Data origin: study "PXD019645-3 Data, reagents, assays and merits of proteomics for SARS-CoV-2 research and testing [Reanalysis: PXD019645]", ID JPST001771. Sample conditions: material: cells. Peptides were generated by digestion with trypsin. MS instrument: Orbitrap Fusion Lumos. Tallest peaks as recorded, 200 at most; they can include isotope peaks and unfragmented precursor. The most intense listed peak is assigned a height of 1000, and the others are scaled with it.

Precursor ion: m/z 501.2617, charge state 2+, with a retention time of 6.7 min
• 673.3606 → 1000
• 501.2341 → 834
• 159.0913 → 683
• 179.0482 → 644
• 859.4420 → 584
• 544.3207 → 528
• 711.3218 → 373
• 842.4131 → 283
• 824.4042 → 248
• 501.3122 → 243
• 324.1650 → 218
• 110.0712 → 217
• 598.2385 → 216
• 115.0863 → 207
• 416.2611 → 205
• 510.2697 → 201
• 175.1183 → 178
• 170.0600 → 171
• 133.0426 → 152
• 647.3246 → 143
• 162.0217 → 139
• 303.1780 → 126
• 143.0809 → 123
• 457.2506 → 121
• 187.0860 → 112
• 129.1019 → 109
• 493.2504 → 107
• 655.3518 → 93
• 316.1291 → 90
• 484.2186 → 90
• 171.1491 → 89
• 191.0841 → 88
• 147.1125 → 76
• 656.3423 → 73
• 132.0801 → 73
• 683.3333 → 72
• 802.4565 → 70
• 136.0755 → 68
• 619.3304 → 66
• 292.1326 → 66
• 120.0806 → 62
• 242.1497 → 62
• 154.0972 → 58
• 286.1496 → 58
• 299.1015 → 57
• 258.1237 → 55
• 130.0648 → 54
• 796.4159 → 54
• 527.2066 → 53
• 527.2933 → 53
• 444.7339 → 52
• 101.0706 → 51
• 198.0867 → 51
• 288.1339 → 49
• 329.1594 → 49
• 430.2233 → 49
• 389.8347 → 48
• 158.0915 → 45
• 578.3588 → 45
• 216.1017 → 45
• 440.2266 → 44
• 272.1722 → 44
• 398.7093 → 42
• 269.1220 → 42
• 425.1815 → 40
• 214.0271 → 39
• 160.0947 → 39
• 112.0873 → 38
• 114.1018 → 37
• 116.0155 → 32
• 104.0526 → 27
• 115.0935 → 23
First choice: AAWEQIQR (confidence 0.99)
PTMs: none; Chemical formula: C44H68N14O13; Calculated mass: 1000.5090 Da; Bond coverage: 6 of 7; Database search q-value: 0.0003; Neutral mass: 1000.509 Da; Stretches of unproven order: none
Ions assigned: 175.1183 -> y1, 303.1780 -> y2, 416.2611 -> y3, 544.3207 -> y4, 673.3606 -> y5, 859.4420 -> y6, 430.2233 -> y6++, 143.0809 -> b2, 329.1594 -> b3, 158.0915 -> y1-NH3, 286.1496 -> y2-NH3, 527.2933 -> y4-NH3, 655.3518 -> y5-H2O, 842.4131 -> y6-NH3, 115.0863 -> a2, 242.1497 -> int. QI, 258.1237 -> int. AW, 288.1339 -> int. WE-CO, 316.1291 -> int. WE, 101.0706 -> imm. Q, 112.0873 -> imm. R-NH3, 159.0913 -> imm. W, 160.0947 -> imm. W isotope